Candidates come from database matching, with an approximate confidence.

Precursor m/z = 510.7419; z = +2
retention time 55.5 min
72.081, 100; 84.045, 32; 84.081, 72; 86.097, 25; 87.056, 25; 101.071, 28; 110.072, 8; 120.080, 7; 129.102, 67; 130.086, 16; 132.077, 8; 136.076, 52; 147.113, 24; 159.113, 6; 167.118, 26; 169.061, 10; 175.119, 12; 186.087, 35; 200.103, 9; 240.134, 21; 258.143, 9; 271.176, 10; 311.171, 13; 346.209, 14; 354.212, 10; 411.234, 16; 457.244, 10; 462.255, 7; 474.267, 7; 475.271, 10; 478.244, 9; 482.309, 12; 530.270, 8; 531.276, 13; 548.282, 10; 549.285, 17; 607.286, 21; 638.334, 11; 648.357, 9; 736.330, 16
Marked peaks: 175.119 (y1 +R), 478.244 (y4 +AMT), 607.286 (y5 +E), 736.330 (y6 +E), 186.087 (b2 +AN), 169.061 (b2-NH3), 72.081 (immonium V), 84.045 (immonium E-H2O), 87.056 (immonium N)
Peptide call: ANVEEAMTR (99%)
Elemental formula: C40H69N13O16S | Share of listed intensity explained: 32% | Bonds covered: 5 of 8 | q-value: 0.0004 | Measured neutral mass: 1019.469 Da | Residues the ladder does not order: A1-N2, A6-T8

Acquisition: Digestion enzyme: trypsin. Spectra from Q Exactive, fragmentation method HCD.